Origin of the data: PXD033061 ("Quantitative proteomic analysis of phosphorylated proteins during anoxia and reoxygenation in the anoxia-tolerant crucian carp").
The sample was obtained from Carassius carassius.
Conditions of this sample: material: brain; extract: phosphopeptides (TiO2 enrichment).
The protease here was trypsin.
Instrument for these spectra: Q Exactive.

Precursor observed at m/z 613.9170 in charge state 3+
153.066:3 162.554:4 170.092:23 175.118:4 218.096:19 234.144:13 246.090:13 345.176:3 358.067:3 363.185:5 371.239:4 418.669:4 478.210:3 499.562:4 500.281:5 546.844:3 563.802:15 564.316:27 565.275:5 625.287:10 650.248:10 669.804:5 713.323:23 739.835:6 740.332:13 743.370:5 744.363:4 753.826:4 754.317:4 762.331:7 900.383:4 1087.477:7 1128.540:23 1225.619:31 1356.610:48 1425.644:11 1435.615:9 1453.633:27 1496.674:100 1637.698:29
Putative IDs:
- NMAS[Phospho]PTASTHHFDESK 45%
- NMASPT[Phospho]ASTHHFDESK 45%
- NMASPTAS[Phospho]THHFDESK 5%
The doubt is over which residue is modified.
Measured neutral mass: 1838.729 Da
Labelled peaks (best match): y2 +SK = 234.144; y3 +E = 363.185; y4 +D = 478.210; y5 +F = 625.287; y6 +H = 762.331; y9 +STH = 1087.477; y12 +PTA = 1356.610; b2 +NM = 246.090; y3-H2O = 345.176; y12-H2O²⁺ = 669.804; y13-H3PO4 = 1425.644; y13-H3PO4²⁺ = 713.323; y14-H3PO4 = 1496.674; a2 = 218.096